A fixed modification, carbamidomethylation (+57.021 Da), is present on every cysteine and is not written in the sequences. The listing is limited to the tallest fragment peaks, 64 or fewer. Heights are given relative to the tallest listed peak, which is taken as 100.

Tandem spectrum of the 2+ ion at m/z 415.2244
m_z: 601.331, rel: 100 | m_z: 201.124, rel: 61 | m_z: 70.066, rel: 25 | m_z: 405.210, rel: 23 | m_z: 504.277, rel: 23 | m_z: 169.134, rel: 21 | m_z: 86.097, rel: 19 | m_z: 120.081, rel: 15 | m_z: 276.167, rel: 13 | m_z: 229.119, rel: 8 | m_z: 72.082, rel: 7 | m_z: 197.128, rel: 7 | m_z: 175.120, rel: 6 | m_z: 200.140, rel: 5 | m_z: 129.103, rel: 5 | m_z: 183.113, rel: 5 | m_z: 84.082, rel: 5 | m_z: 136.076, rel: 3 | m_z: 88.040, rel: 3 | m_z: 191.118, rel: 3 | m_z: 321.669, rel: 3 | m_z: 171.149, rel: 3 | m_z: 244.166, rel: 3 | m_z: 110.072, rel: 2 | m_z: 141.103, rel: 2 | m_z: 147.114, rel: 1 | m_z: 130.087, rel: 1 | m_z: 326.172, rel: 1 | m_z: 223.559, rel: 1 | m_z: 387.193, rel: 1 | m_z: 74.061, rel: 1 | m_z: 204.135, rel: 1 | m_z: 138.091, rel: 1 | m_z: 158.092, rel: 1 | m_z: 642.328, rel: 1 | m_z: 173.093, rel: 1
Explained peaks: 175.120 is y1; 276.167 is y2; 405.210 is y3; 504.277 is y4; 601.331 is y5; 229.119 is b2; 326.172 is b3; 158.092 is y1-17; 88.040 is a1; 201.124 is a2; 169.134 is PV-28 internal; 197.128 is PV internal; 70.066 is Imm-P; 72.082 is Imm-V; 74.061 is Imm-T; 86.097 is Imm-L/I
Putative IDs:
#1 DLPVETR (confidence 98%)
Formula: C35H60N10O13; Precursor mass error: +0.1 ppm; Share of listed intensity explained: 84%; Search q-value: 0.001; Neutral mass: 828.434 Da; Residues the ladder does not order: D1-L2

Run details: The origin of the sample is Verticillium dahliae JR2. For digestion, trypsin was used. The instrument was Q Exactive HF. Processing: isotope clusters collapsed and converted to charge 1; other peaks left as measured.